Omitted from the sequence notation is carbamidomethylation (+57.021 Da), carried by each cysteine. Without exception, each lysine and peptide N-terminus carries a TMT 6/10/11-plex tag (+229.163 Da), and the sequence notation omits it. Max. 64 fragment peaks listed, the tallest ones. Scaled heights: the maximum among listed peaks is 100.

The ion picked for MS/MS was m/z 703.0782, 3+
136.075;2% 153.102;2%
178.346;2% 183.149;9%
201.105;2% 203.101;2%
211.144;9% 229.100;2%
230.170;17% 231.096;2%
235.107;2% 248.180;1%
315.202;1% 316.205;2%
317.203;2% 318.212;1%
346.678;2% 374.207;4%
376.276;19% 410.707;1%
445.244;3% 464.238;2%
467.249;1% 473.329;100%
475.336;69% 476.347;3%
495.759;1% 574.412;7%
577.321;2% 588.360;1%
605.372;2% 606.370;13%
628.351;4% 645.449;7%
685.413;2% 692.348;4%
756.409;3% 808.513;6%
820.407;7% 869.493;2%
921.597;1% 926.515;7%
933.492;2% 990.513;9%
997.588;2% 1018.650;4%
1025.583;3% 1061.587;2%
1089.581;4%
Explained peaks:
376.276	y1 +K
574.412	y3 +VV
645.449	y4 +A
808.513	y5 +Y
921.597	y6 +L
1018.650	y7 +P
317.203	b1 +S
464.238	b2 +M(ox)
577.321	b3 +L
692.348	b4 +D
820.407	b5 +Q
933.492	b6 +L
990.513	b7 +G
1089.581	b8 +V
628.351	b4-CH4SO
756.409	b5-CH4SO
869.493	b6-CH4SO
926.515	b7-CH4SO
1025.583	b8-CH4SO
1061.587	a8
183.149	PL-CO internal
211.144	PL internal
235.107	YA internal
374.207	PLY internal
445.244	PLYA internal
136.075	imm. Y
230.170	whole tag
Peptide matches: {"SM(ox)LDQLGVPLYAVVK": 0.99}
Matched intensity: 40%; Bond coverage: 13 of 14; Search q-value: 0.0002; Source protein: Peroxiredoxin-like 2A (PRXL2A, Q9BRX8); Observed mass: 2106.213 Da

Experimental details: Species listed for the study: Homo sapiens and Mus musculus. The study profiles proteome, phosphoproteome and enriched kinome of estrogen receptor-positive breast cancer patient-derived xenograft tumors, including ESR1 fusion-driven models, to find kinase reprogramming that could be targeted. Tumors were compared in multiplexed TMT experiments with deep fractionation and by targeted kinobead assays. Cryo-pulverized tumors lysed in 8M urea, LysC/trypsin digested, TMT11 labelled, high-pH RP fractionated (96 to 25 fractions); Fe-NTA phosphopeptide enrichment; Easy-nLC 1200 with Orbitrap Fusion Lumos, HCD. Recorded for this sample: material: patient-derived xenograft tumor; clinical group: ER-positive breast cancer; fraction: 05. The peptides result from digestion with trypsin. Tandem mass spectra were obtained by HCD.